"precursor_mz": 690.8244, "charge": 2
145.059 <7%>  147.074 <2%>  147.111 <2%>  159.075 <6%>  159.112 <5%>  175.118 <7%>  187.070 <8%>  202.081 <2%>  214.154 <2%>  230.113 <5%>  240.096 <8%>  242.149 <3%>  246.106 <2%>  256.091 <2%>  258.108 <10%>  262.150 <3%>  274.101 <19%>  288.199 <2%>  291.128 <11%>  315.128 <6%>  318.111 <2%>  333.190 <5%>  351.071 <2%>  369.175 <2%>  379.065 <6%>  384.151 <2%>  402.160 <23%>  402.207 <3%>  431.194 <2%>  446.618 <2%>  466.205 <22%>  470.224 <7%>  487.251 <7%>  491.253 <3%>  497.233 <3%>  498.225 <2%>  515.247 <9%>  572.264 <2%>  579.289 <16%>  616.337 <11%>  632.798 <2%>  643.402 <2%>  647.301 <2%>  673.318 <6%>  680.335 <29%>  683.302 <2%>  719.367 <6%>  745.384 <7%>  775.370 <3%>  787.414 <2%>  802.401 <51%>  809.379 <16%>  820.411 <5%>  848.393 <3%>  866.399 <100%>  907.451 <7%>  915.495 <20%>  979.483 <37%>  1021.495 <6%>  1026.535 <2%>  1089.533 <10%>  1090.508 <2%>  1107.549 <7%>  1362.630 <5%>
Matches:
- SGEQLGETLGM(+15.99)SR - 99%
Mods: oxidation on M11 | Monoisotopic mass: 1379.6351 Da | Mass error: -0.6 ppm | Share of listed intensity explained: 79% | Cleavages seen: 11 of 12 | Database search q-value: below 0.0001 | Protein: Bifunctional ligase/repressor BirA (birA, P06709) | Taxon: Escherichia coli | Peptide ends: one end was not made by the enzyme
What each peak is: [(175.118, "y1"), (262.150, "y2"), (466.205, "y4"), (579.289, "y5"), (680.335, "y6"), (809.379, "y7"), (866.399, "y8"), (979.483, "y9"), (1107.549, "y10"), (647.301, "y12++"), (145.059, "b2"), (274.101, "b3"), (402.160, "b4"), (515.247, "b5"), (572.264, "b6"), (402.207, "y4-CH4SO"), (616.337, "y6-CH4SO"), (745.384, "y7-CH4SO"), (802.401, "y8-CH4SO"), (848.393, "y8-H2O"), (1089.533, "y10-H2O"), (1090.508, "y10-NH3"), (256.091, "b3-H2O"), (384.151, "b4-H2O"), (497.233, "b5-H2O"), (683.302, "b7-H2O"), (246.106, "a3"), (487.251, "a5"), (159.075, "internal GE-CO"), (187.070, "internal GE"), (214.154, "internal QL-CO"), (230.113, "internal EQ-CO"), (240.096, "internal EQ-H2O"), (242.149, "internal QL"), (258.108, "internal EQ"), (315.128, "internal GEQ")]

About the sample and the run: Derived from Homo sapiens. Recorded for this sample: strain: HCT116; material: cells; treatment: doxorubicin and biotin; dose: doxorubicin 1 µM; biotin 50 µM; time: 24 h; medium: McCoy's 5A with dialyzed FBS; extract: streptavidin enrichment of biotinylated proteins. Enzyme: trypsin. Spectra from Q Exactive. Peaks come from MaxQuant's processed lists, in which most multiply charged fragments are given as 1+.